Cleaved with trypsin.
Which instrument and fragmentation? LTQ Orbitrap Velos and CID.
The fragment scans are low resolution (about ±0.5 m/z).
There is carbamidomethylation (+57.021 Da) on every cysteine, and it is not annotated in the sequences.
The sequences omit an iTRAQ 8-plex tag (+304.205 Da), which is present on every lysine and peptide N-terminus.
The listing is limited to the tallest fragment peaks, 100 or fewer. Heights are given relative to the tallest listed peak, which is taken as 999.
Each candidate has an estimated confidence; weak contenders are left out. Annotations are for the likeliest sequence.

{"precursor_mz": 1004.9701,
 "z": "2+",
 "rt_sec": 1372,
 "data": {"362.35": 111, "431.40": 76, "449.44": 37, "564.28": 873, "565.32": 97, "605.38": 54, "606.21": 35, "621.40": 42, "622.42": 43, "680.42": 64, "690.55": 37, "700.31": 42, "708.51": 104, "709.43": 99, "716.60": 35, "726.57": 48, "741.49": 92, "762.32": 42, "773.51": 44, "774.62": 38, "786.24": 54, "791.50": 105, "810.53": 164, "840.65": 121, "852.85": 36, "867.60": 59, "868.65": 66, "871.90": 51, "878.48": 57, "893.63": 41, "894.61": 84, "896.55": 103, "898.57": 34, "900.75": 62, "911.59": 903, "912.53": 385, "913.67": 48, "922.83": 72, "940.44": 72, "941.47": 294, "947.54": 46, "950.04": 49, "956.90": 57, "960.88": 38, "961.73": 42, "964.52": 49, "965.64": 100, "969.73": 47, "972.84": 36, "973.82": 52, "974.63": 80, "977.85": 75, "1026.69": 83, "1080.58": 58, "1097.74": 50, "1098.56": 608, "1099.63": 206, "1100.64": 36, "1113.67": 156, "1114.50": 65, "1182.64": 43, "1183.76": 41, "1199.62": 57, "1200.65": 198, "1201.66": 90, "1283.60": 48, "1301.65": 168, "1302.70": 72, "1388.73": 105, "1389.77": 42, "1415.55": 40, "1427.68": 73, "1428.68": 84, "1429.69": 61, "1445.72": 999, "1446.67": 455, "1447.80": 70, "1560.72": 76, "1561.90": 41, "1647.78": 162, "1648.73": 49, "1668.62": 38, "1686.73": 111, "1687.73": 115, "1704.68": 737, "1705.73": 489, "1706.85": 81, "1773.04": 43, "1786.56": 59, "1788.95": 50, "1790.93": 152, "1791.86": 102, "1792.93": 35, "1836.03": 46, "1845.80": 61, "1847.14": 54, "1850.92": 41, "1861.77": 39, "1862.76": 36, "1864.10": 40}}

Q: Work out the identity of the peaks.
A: 622.42 y(5) | 709.43 y(6) +S | 810.53 y(7) +T | 911.59 y(8) +T | 1026.69 y(9) +D | 1113.67 y(10) +S | 1200.65 y(11) +S | 1301.65 y(12) +T | 1388.73 y(13) +S | 1445.72 y(14) +G | 1647.78 y(16) +SD | 362.35 b(1) +G | 449.44 b(2) +S | 564.28 b(3) +D | 621.40 b(4) +G | 708.51 b(5) +S | 896.55 b(7) +TS | 1098.56 b(9) +SD | 1199.62 b(10) +T | 605.38 y(5)-NH3 | 893.63 y(8)-H2O | 894.61 y(8)-NH3 | 1427.68 y(14)-H2O | 1428.68 y(14)-NH3 | 431.40 b(2)-H2O | 690.55 b(5)-H2O | 791.50 b(6)-H2O | 878.48 b(7)-H2O | 965.64 b(8)-H2O | 1080.58 b(9)-H2O | 680.42 a(5) | 565.32 b(3)+i | 912.53 y(8)+i | 1099.63 b(9)+i | 1114.50 y(10)+i | 1201.66 y(11)+i | 1302.70 y(12)+i | 1389.77 y(13)+i | 1429.69 y(14)-NH3+i | 1446.67 y(14)+i | 1648.73 y(16)+i

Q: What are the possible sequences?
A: GSDGSTSSDTTSNSFVR, probability 99%